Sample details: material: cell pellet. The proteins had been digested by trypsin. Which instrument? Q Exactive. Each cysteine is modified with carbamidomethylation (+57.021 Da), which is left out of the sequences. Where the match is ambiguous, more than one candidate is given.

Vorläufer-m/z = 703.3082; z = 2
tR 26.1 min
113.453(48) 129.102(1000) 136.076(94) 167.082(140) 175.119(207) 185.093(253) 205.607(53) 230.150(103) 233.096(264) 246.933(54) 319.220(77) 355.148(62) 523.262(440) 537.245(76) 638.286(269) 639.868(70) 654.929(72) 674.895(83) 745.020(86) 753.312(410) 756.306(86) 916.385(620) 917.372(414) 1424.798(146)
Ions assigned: 175.12 (y1 +R), 523.26 (y4 +NYA), 638.29 (y5 +D), 753.31 (y6 +D), 916.39 (y7 +Y), 233.10 (a2), 230.15 (internal-TK), 136.08 (imm Y)
Call: EMTKYDDNYAR (99%)
PTMs: none; Elemental formula: C59H88N16O22S; Intensity explained: 47%; Protein match: Extracellular solute-binding protein (HMPREF9195_01649, A0AA87TEN7); Neutral mass: 1404.602 Da; Stretches of unproven order: E1-K4, N8-A10